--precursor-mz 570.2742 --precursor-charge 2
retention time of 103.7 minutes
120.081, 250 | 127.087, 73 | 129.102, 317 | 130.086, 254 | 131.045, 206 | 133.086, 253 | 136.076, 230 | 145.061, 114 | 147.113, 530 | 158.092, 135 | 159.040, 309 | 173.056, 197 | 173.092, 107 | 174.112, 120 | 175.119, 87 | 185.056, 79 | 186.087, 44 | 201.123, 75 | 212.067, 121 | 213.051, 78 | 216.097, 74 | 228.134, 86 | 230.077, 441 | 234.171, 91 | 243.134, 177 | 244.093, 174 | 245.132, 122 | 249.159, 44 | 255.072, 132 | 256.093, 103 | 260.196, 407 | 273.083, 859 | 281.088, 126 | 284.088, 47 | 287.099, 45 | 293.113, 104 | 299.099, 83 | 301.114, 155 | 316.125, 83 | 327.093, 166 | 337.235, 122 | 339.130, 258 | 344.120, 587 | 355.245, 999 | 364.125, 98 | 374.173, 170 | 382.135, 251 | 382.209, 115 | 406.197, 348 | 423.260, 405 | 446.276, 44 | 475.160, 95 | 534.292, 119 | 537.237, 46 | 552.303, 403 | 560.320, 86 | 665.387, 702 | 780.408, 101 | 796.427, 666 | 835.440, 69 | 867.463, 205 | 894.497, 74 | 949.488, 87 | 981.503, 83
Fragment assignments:
147.113,y1 +K
260.196,y2 +L
423.260,y3 +Y
552.303,y4 +E
665.387,y5 +L
796.427,y6 +M
867.463,y7 +A
981.503,y8 +N
159.040,b1 +(+43.01)-D
273.083,b2 +N
344.120,b3 +A
475.160,b4 +M
129.102,y1-H2O
130.086,y1-NH3
534.292,y4-H2O
255.072,b2-H2O
327.093,b3-NH3
131.045,a1
316.125,a3
158.092,internal NA-CO
186.087,internal NA
243.134,internal LE
245.132,internal ML
293.113,internal EY
374.173,internal MLE
406.197,internal LEY
537.237,internal MLEY
136.076,Y immonium
Hits:
1) (+43.01)-DNAMLEYLK [90%]
Monoisotopic mass: 1138.5329 Da | Share of listed intensity explained: 60% | Bond coverage: 8 of 8 | Protein: Ezrin (EZR, P15311) | Protein positions: 185-193 | Precursor neutral mass: 1138.534 Da | Order taken from the database: none

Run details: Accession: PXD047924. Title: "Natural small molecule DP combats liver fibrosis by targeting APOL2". Species sampled: Homo sapiens. Sample conditions: strain: LX-2; material: hepatic stellate cells (live-cell labeling); comparison: 10 µM DP-PT probe versus no-probe control. Enzyme: trypsin. Spectra were acquired by HCD fragmentation; the instrument was Q Exactive.